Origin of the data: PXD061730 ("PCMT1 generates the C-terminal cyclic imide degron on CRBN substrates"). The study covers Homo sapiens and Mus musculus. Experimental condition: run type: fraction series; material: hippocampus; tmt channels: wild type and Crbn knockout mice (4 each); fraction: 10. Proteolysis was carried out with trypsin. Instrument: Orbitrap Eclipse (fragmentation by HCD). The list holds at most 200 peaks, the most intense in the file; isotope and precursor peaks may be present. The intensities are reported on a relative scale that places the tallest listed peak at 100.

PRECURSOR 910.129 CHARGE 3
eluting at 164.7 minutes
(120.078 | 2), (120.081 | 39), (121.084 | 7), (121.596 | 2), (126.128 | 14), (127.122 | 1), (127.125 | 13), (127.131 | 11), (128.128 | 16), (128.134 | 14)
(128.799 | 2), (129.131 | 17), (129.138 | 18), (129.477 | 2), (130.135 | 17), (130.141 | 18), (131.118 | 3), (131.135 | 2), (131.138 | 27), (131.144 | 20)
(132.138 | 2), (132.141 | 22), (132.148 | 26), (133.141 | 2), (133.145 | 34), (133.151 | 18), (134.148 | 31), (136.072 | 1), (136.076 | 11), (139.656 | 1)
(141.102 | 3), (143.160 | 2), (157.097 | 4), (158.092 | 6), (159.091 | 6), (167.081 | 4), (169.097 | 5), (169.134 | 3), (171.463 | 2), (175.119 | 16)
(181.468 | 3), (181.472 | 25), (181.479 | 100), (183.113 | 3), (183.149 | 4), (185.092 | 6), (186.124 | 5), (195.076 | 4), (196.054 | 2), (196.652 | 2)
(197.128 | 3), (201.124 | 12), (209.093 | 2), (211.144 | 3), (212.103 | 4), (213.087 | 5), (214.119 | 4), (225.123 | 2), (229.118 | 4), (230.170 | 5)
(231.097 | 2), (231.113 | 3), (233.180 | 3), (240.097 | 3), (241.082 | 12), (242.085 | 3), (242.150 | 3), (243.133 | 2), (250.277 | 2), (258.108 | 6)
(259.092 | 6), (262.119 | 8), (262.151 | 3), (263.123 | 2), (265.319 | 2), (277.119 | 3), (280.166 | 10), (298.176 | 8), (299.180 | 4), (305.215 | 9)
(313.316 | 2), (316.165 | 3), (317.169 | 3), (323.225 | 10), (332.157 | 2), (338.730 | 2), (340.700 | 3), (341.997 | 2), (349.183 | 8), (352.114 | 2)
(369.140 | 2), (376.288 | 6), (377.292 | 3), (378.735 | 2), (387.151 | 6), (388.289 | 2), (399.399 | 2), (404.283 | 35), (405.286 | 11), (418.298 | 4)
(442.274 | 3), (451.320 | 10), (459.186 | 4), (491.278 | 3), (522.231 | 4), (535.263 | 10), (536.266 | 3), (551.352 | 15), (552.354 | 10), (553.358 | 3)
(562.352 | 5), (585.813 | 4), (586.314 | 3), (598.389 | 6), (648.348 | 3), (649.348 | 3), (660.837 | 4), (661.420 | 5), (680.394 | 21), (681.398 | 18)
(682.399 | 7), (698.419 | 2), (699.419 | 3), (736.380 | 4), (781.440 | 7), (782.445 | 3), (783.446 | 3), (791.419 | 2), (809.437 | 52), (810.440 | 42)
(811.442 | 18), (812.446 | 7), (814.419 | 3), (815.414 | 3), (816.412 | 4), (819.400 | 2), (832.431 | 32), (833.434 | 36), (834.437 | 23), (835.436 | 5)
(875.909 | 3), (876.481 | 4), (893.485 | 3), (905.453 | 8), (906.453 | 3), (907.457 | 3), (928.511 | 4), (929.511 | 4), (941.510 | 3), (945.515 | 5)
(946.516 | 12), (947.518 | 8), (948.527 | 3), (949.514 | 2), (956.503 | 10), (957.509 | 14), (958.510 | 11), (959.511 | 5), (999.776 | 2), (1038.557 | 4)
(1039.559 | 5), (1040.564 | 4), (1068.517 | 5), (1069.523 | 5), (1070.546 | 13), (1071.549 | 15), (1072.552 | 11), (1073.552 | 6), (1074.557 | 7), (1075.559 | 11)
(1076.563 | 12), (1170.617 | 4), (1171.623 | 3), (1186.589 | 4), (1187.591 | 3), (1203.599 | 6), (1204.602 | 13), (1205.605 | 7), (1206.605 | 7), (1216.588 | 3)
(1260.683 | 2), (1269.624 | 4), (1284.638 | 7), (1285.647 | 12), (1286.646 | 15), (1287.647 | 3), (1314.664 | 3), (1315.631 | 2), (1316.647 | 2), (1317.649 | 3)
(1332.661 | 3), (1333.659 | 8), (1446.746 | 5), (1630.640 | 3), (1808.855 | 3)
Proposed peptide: (tmtpro)-VFEEFNVDLQEELPSLWSSR
Confidence in the match: 0.99
Competing matches: none
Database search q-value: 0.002
Interpreted peaks: imm F 120.081, imm F M+1 121.084, tag reporter 126.128, tag reporter 127.122, tag reporter 127.125, tag reporter 127.131, tag reporter 128.128, tag reporter 128.134, tag reporter 129.131, tag reporter 129.138, tag reporter 130.135, tag reporter 130.141, tag reporter 131.135, tag reporter 131.138, tag reporter 131.144, tag reporter 132.138, tag reporter 132.141, tag reporter 132.148, tag reporter 133.141, tag reporter 133.145, tag reporter 133.151, tag reporter 134.148, y(1)-NH3 158.092, imm W 159.091, y(1) 175.119, y(2) 262.151, LPS-H2O internal 280.166, LPS internal 298.176, LPS internal M+1 299.180, whole tag 305.215, y(5)-NH3²⁺ 316.165, y(3)-NH3 332.157, y(3) 349.183, QEE-H2O internal 369.140, a(1) 376.288, a(1) M+1 377.292, QEE internal 387.151, b(1) 404.283, b(1) M+1 405.286, y(4) 535.263, y(4) M+1 536.266, b(2) 551.352, b(2) M+1 552.354, b(2) M+2 553.358, y(5) 648.348, b(3) 680.394, b(3) M+1 681.398, b(3) M+2 682.399, a(4) 781.440, a(4) M+1 782.445, a(4) M+2 783.446, b(4)-H2O 791.419, b(4) 809.437, b(4) M+1 810.440, b(4) M+2 811.442, b(4) M+3 812.446, y(7)-H2O 814.419, y(7) 832.431, a(5) 928.511, a(5) M+1 929.511, y(8) 945.515, b(5) 956.503, b(6) 1070.546, b(6) M+1 1071.549, b(6) M+2 1072.552, b(6) M+3 1073.552, y(9) 1074.557, y(10) 1203.599, b(8) 1284.638